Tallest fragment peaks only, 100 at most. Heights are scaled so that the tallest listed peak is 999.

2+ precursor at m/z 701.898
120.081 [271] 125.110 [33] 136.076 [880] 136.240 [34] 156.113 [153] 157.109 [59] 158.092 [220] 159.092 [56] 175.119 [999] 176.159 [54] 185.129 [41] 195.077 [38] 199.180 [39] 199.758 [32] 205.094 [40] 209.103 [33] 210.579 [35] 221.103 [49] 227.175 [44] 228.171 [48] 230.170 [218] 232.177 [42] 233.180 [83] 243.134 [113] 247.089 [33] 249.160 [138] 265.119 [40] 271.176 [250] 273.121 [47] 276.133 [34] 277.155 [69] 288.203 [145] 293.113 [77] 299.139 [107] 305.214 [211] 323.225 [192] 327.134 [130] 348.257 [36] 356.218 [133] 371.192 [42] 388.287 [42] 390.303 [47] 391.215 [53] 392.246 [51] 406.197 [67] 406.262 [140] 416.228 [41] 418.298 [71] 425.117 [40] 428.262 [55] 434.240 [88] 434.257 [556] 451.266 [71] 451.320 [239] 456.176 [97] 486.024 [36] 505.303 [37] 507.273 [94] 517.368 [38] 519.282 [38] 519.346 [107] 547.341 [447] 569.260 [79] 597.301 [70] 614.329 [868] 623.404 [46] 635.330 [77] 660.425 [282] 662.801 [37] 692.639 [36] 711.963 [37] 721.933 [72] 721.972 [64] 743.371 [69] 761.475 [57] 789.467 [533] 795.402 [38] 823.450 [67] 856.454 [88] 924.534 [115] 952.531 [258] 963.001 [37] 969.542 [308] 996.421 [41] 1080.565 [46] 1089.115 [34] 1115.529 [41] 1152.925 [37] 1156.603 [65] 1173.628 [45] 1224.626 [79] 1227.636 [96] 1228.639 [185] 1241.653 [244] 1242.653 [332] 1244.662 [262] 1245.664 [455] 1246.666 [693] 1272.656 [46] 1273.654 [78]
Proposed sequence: (+304.21)-EIIEYYLR
Estimated probability: 0.99
Chemical formula: C60[13C]7H104N12[15N]2O18
Share of listed intensity explained: 58%
Backbone bonds with an ion: 7 of 7
Observed mass: 1401.781 Da
Fragment annotation: 175.119 is y1 | 136.076 is immonium Y | 614.329 is y4 | 434.257 is b1 | 789.467 is b4 | 547.341 is b2 | 969.542 is y7 | 660.425 is b3 | 952.531 is b5 | 271.176 is y2-17 | 158.092 is y1-17 | 305.214 is intact tag | 288.203 is y2 | 406.262 is a1 | 249.160 is int. YL-28 | 356.218 is int. IIE | 327.134 is int. YY | 924.534 is a5 | 243.134 is int. IE | 519.346 is a2 | 299.139 is int. YY-28 | 456.176 is int. EYY | 856.454 is y6 | 434.240 is y3-17 | 569.260 is int. IEYY | 293.113 is int. EY | 451.266 is y3 | 597.301 is y4-17 | 743.371 is y5 | 277.155 is int. YL | 406.197 is int. IEY | 157.109 is y1-18 | 761.475 is a4 | 227.175 is int. II | 265.119 is int. EY-28 | 199.180 is int. II-28 | 519.282 is int. IIEY

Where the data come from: organism=Rattus norvegicus. Digestion protease: trypsin. Acquired on Orbitrap Fusion with HCD.